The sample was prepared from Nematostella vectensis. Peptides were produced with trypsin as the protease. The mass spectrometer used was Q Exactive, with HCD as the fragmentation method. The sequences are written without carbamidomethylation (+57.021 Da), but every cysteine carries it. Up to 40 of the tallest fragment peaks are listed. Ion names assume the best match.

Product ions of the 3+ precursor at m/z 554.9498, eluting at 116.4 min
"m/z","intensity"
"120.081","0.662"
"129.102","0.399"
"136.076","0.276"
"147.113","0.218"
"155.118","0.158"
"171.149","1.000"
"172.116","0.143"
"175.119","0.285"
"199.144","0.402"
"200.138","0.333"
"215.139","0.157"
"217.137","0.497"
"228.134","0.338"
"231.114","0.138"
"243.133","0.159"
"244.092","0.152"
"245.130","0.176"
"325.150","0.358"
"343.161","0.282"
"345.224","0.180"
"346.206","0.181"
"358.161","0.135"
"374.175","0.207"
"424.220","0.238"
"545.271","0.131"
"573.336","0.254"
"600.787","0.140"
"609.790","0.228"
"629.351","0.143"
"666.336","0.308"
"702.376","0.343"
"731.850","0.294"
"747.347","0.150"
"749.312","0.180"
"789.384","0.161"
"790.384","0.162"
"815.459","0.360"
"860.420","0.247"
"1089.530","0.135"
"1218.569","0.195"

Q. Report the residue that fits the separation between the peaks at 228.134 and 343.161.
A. It works out to 115.027, which fits aspartate (D) (residue mass 115.027).

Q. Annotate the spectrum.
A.
129.102,y1-H2O
136.076,immonium Y
147.113,y1
200.138,a2
228.134,b2
325.150,b3-H2O
343.161,b3
346.206,y3
573.336,y5
702.376,y6
749.312,b6
815.459,y7

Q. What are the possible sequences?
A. {"NLDYQDVLENLAQK": "99%"}

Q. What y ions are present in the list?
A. y1, y3, y5, y6 and y7.

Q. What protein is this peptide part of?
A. RNA-splicing ligase RtcB homolog (v1g198406, A7RKF6), residues 442 to 455.